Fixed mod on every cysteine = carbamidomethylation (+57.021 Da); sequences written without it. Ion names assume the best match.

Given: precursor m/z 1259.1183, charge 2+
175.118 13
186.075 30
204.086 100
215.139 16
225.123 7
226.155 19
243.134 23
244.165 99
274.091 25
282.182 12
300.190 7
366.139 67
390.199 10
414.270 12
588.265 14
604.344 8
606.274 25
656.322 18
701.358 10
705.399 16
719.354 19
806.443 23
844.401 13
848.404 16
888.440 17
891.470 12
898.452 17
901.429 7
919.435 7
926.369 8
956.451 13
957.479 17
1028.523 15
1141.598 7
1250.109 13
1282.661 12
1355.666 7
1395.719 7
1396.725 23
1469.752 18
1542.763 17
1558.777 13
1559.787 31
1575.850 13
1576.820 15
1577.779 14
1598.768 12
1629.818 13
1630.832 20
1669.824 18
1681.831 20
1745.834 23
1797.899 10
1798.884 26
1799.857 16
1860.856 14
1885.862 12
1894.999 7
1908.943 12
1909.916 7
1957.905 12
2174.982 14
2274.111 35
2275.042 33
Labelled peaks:
244.165 → y2
414.270 → y4
891.470 → y8
1028.523 → y9
1141.598 → y10
1469.752 → y13
1598.768 → y14
1669.824 → y15
1798.884 → y16
243.134 → b2
390.199 → b3
606.274 → b5
719.354 → b6
848.404 → b7
919.435 → b8
1885.862 → b16
2174.982 → b19
2274.111 → b20
226.155 → y2-H2O
225.123 → b2-H2O
588.265 → b5-H2O
701.358 → b6-H2O
901.429 → b8-H2O
215.139 → a2
1250.109 → parent-H2O++
Peptide: [+42.0106]-SLFTDLEAENDVLHCVAFAVPK - 0.85
Formula: C113H173N27O36S
Precursor error: -1.5 ppm
Matched intensity: 39%
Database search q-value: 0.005
From protein: Alpha-2-macroglobulin (A2M, P01023)
Position in protein: 72-93
Organism: Homo sapiens
Neutral mass: 2516.222 Da

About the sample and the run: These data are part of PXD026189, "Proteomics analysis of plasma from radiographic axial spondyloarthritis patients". Sample origin: Homo sapiens. Experimental condition: material: depleted plasma; treatment: adalimumab; clinical group: axial spondyloarthritis, non-responder. Digestion protease: trypsin. Data were collected on Q Exactive HF.